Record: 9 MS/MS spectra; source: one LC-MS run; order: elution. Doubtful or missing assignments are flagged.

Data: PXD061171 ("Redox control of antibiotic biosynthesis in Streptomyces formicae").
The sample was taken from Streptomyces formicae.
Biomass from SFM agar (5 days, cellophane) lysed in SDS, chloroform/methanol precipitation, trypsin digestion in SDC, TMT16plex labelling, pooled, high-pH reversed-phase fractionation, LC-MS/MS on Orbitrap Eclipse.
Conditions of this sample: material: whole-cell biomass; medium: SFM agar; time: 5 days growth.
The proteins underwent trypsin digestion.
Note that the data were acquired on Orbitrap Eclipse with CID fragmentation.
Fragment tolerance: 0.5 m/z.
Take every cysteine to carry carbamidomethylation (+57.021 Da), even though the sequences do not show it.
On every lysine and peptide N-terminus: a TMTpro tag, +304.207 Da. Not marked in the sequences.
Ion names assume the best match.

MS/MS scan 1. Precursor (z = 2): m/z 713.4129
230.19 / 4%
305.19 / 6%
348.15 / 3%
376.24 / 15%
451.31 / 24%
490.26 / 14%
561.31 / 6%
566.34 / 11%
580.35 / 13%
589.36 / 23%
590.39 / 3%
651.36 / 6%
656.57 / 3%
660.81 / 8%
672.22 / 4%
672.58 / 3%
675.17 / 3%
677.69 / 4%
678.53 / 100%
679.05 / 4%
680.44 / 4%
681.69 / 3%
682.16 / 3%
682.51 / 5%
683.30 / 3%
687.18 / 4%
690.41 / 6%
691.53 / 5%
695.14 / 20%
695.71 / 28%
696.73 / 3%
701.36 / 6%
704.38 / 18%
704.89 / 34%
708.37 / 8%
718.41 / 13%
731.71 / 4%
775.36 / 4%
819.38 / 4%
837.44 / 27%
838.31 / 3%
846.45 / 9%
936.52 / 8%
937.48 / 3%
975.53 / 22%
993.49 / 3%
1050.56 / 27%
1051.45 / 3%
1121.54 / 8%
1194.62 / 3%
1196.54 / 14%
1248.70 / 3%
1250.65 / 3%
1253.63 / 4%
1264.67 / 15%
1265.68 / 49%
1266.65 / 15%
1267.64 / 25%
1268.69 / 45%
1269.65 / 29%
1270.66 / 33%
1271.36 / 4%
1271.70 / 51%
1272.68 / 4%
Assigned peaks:
ion	m/z
y1 +K	451.31
y2 +E	580.35
y3 +A	651.36
y4 +G	708.37
y5 +E	837.44
y6 +V	936.52
y7 +N	1050.56
b1 +A	376.24
b2 +N	490.26
b3 +V	589.36
b4 +E	718.41
b5 +G	775.36
b6 +A	846.45
b7 +E	975.53
y5-H2O	819.38
b4-NH3	701.36
a1	348.15
a3	561.31
p-H2O(2+)	704.38
b3+i	590.39
y5+i	838.31
y6+i	937.48
y7+i	1051.45
Proposed peptide: ANVEGAEK
Confidence in the match: 99%
Next best: n/a
Modifications: only the fixed ones; Precursor error: -0.6 ppm; Cleavages seen: 7 of 7; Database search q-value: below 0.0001; Source protein: Ferrous iron transport periplasmic protein EfeO, contains peptidase-M75 domain and (Frequently) cupredoxin-like domain (KY5_2273, A0A291Q6D4); Residues: 304-311

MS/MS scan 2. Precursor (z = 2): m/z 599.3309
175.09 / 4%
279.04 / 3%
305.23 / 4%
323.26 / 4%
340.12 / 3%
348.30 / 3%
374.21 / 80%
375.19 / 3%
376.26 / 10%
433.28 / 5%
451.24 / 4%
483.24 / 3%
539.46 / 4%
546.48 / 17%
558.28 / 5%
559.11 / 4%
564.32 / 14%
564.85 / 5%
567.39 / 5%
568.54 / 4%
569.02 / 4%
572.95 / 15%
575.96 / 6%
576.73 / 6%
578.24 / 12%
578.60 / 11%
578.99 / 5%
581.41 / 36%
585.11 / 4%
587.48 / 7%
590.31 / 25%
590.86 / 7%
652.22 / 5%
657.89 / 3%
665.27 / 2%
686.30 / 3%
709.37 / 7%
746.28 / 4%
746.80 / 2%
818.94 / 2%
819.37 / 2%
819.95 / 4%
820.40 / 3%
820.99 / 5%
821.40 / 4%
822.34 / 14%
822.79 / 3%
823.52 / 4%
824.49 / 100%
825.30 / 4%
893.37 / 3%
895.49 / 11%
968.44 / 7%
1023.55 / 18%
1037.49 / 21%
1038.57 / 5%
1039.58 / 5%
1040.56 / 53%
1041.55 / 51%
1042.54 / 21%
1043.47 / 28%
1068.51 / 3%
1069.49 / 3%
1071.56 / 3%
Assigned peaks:
ion	m/z
y1 +R	175.09
y3 +AQ	374.21
y5 +YD	652.22
y7 +GL	822.34
b1 +A	376.26
b2 +G	433.28
b3 +L	546.48
b4 +Y	709.37
b5 +D	824.49
b6 +A	895.49
b7 +Q	1023.55
a1	348.30
p-H2O(2+)	590.31
y3+i	375.19
b5+i	825.30
Proposed peptide: AGLYDAQR
Confidence in the match: 80%
Next best: n/a

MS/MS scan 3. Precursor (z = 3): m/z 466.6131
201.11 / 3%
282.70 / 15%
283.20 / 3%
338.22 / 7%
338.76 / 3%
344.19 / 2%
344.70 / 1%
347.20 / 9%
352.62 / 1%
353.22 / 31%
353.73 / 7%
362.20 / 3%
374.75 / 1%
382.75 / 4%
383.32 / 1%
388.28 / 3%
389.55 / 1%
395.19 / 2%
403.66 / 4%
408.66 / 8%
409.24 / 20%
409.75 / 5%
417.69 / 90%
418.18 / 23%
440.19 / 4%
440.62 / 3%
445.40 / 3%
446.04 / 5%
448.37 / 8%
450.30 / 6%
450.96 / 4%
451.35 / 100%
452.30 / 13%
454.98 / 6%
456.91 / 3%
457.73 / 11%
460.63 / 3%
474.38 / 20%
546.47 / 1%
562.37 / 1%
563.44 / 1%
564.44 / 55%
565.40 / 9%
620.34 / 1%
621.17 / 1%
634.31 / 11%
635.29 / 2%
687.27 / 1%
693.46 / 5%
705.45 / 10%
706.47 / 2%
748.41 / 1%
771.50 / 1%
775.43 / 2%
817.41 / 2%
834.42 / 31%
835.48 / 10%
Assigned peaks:
ion	m/z
y1 +K	451.35
y2 +L	564.44
y2(2+)	282.70
y3 +E	693.46
y3(2+)	347.20
y4(2+) +A	382.75
b1 +G	362.20
b4 +TGN	634.31
b5 +A	705.45
b5(2+)	353.22
b6 +E	834.42
b6(2+)	417.69
b7(2+) +L	474.38
y1+i	452.30
y2+i	565.40
b4+i	635.29
b5+i	706.47
b6+i	835.48
Proposed peptide: GTGNAELK
Confidence in the match: 99%
Next best: n/a
Modifications: only the fixed ones; Precursor error: +0.2 ppm; Cleavages seen: 5 of 7; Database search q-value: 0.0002; Source protein: Transcription termination factor Rho (rho, A0A291QGB5); Residues: 587-594

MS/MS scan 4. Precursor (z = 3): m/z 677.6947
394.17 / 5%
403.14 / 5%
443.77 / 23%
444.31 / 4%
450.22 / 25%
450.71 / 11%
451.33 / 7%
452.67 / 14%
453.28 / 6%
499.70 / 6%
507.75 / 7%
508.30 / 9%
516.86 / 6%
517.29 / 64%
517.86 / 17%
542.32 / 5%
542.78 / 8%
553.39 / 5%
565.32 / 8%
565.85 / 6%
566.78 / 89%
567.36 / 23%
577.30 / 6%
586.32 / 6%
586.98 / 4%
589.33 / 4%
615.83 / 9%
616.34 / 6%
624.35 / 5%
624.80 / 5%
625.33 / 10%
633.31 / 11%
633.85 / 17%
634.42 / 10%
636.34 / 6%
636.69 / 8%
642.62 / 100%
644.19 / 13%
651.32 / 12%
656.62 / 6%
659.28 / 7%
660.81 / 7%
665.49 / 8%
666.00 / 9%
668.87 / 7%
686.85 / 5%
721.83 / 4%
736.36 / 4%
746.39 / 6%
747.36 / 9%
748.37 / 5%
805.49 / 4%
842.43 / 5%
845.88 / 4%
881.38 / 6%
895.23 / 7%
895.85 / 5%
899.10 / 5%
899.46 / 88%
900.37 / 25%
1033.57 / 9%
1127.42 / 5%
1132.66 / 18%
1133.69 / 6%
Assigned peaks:
ion	m/z
y9	899.46
y9(2+)	450.22
y10(2+) +V	499.70
y11 +E	1127.42
b3 +VTQ	633.31
b5 +AT	805.49
b7 +VE	1033.57
b7(2+)	517.29
b8 +V	1132.66
b8(2+)	566.78
b9(2+) +P	615.83
b3-NH3	616.34
y6 or b10(2+)	644.19
y9+i	900.37
b8+i	1133.69
Proposed peptide: VTQATVEVPGTPEAGDR
Confidence in the match: 90%
Next best: n/a
Modifications: only the fixed ones; Precursor error: +0.9 ppm; Cleavages seen: 6 of 16; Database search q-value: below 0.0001; Source protein: Putative integrin-like protein (KY5_4221c, A0A291QC00); Residues: 86-102

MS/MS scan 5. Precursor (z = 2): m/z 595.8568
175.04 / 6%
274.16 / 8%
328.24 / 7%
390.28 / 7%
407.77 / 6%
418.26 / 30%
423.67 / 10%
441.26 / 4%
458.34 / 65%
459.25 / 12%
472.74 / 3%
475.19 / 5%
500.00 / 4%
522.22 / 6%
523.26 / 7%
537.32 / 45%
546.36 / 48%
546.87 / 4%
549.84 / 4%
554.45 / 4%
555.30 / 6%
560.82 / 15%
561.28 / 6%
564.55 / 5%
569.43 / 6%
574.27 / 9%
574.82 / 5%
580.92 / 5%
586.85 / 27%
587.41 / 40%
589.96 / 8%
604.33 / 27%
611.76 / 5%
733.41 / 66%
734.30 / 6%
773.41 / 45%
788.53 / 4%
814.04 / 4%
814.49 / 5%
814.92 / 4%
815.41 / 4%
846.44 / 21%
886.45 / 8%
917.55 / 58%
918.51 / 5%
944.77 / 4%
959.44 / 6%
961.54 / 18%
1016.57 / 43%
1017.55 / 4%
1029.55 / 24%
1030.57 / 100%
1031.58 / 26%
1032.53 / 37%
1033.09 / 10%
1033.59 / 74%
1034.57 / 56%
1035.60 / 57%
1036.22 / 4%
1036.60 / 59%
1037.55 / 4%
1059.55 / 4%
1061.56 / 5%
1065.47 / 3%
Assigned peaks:
ion	m/z
y1 +R	175.04
y2 +V	274.16
y4 +LA	458.34
y7 +GEE	773.41
b1 +L	418.26
b2 +G	475.19
b3 +E	604.33
b4 +E	733.41
b5 +L	846.44
b6 +A	917.55
b7 +V	1016.57
y3-NH3	328.24
y4-NH3	441.26
y5-H2O	569.43
a1	390.28
p-H2O(2+)	586.85
y4+i	459.25
b4+i	734.30
b6+i	918.51
b7+i	1017.55
Proposed peptide: LGEELAVR
Confidence in the match: 99%
Next best: n/a
Modifications: only the fixed ones; Precursor error: -0.1 ppm; Cleavages seen: 7 of 7; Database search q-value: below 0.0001; Source protein: Aminoglycoside phosphotransferase (KY5_6415c, A0A291QJ02); Residues: 39-46

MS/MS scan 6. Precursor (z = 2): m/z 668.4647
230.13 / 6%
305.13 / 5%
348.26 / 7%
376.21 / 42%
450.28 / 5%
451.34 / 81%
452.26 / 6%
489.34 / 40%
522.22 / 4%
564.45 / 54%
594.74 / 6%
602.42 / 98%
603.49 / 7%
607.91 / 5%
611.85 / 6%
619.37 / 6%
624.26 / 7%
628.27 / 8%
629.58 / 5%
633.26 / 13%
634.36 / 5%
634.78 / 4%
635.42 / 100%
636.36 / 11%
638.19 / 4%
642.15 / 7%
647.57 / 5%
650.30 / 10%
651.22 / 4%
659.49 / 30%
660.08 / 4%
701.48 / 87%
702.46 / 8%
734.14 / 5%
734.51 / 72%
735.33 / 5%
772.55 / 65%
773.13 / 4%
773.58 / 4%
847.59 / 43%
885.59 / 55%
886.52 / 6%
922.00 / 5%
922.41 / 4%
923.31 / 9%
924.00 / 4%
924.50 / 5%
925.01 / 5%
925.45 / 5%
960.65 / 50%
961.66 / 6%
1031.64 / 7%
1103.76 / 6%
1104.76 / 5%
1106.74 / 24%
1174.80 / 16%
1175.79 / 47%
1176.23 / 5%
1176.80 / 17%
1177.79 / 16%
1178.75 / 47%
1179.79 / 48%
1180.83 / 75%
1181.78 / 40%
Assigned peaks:
ion	m/z
y1 +K	451.34
y2 +I	564.45
y3 +A	635.42
y4 +V	734.51
y5 +L	847.59
y6 +L	960.65
b1 +A	376.21
b2 +L	489.34
b3 +L	602.42
b4 +V	701.48
b5 +A	772.55
b6 +I	885.59
a1	348.26
p-H2O(2+)	659.49
y1+i	452.26
b3+i	603.49
y3+i	636.36
b4+i	702.46
y4+i	735.33
b6+i	886.52
y6+i	961.66
Proposed peptide: ALLVAIK
Confidence in the match: 99%
Next best: n/a
Modifications: only the fixed ones; Precursor error: +0.1 ppm; Cleavages seen: 6 of 6; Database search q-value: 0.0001; Source protein: Dihydrolipoamide acetyltransferase component of pyruvate dehydrogenase complex (KY5_4135, A0A291QCG1); Residues: 307-313

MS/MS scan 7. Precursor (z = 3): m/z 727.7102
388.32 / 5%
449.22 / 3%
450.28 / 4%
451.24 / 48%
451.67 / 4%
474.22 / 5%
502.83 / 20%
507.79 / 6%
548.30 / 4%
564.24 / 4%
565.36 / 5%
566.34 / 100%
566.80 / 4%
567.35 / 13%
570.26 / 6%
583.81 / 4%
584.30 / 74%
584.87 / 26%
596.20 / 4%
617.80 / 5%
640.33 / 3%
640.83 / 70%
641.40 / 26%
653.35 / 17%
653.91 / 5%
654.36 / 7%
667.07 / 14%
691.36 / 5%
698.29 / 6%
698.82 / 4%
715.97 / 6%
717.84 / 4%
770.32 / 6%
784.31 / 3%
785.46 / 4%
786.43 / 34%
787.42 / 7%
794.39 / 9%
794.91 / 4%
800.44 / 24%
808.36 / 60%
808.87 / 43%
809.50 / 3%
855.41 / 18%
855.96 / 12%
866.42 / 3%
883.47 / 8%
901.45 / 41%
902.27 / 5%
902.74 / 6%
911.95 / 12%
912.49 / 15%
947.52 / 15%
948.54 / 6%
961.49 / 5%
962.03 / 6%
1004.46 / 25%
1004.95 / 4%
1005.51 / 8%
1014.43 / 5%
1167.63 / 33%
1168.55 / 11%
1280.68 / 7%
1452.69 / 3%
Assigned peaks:
ion	m/z
y1 +K	451.24
y2 +D	566.34
y4 +GY	786.43
y5 +D	901.45
y6 +I	1014.43
y6(2+)	507.79
y8(2+) +GY	617.80
y9(2+) +F	691.36
b3 +NAY	653.35
b4 +F	800.44
b5 +F	947.52
b6 +G	1004.46
b6(2+)	502.83
b7 +Y	1167.63
b7(2+)	584.30
b8 +I	1280.68
b8(2+)	640.83
b9(2+) +D	698.29
b10 +G	1452.69
b11(2+) +Y	808.36
y2-H2O	548.30
y5-H2O	883.47
b10-H2O(2+)	717.84
y4+i	787.42
y5+i	902.27
b5+i	948.54
b7+i	1168.55
Proposed peptide: NAYFFGYIDGYDK
Confidence in the match: 99%
Next best: n/a
Modifications: only the fixed ones; Precursor error: +0.6 ppm; Cleavages seen: 10 of 12; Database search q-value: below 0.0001; Source protein: Oligopeptide ABC transporter, periplasmic oligopeptide-binding protein OppA (KY5_5224, A0A291QF59); Residues: 134-146

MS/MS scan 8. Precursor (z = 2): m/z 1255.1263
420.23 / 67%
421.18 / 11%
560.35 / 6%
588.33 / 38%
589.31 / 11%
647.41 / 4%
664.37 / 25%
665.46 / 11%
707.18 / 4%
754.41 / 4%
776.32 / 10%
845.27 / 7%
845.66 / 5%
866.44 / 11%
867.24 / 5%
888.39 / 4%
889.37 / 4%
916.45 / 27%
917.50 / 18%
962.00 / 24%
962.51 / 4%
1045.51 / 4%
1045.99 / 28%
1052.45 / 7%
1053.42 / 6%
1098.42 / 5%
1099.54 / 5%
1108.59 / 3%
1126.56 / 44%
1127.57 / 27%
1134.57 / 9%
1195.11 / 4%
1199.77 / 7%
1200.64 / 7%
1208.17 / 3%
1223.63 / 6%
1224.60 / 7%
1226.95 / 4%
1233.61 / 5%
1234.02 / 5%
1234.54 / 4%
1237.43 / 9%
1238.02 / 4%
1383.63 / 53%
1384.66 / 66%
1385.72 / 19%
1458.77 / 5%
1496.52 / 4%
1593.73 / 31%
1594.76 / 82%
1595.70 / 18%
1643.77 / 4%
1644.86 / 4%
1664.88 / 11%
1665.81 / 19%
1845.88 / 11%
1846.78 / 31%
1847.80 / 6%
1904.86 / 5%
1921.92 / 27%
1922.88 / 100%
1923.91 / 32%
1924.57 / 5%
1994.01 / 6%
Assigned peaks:
ion	m/z
y5	664.37
y7 +SD	866.44
y8 +W	1052.45
y11 +PSF	1383.63
y13 +PL	1593.73
y14 +A	1664.88
y16 +PC	1921.92
y18(2+) +PA	1045.99
b1 +D	420.23
b3 +PA	588.33
b5 +PC	845.27
b6 +A	916.45
b8 +PL	1126.56
b9 +P	1223.63
b12 +SFW	1643.77
b14 +SD	1845.88
y5-NH3	647.41
y16-NH3	1904.86
b8-H2O	1108.59
a3	560.35
a6	888.39
b1+i	421.18
b3+i	589.31
y5+i	665.46
b6+i	917.50
y8+i	1053.42
b8+i	1127.57
b12+i	1644.86
Proposed peptide: DPAPCAPLPSFWSDQFTLR
Confidence in the match: 99%
Next best: n/a
Modifications: only the fixed ones; Precursor error: -2.1 ppm; Cleavages seen: 9 of 18; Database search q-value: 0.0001; Source protein: Ferredoxin reductase (KY5_2586c, A0A291Q848); Residues: 314-332

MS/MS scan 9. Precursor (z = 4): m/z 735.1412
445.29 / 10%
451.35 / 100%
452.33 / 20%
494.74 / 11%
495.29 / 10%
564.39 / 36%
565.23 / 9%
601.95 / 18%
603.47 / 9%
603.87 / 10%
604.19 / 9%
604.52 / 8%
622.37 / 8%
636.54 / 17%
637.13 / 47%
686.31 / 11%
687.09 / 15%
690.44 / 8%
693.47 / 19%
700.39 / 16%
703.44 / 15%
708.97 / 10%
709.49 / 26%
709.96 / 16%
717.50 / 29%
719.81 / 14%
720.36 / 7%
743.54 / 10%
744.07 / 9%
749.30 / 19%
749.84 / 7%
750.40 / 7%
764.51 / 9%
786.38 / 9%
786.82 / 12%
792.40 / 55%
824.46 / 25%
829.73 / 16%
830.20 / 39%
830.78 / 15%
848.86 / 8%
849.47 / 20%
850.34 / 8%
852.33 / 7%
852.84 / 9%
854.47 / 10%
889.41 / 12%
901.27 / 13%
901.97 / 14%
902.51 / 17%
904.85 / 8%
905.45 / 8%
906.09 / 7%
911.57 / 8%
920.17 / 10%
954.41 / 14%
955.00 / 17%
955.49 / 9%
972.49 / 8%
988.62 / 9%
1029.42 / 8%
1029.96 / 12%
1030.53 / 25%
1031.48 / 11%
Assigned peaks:
ion	m/z
y1 +K	451.35
y2 +L	564.39
y3 +E	693.47
y4 +A	764.51
b4	703.44
b5 +W	889.41
b6 +V	988.62
y1+i	452.33
y2+i	565.23
Proposed peptide: DLVAWVENWNEGEVEVAELK
Confidence in the match: 90%
Next best: n/a
Modifications: only the fixed ones; Precursor error: -2.0 ppm; Cleavages seen: 7 of 19; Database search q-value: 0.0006; Source protein: Carrier domain-containing protein (KY5_0295c, A0A291Q1B4); Residues: 11-30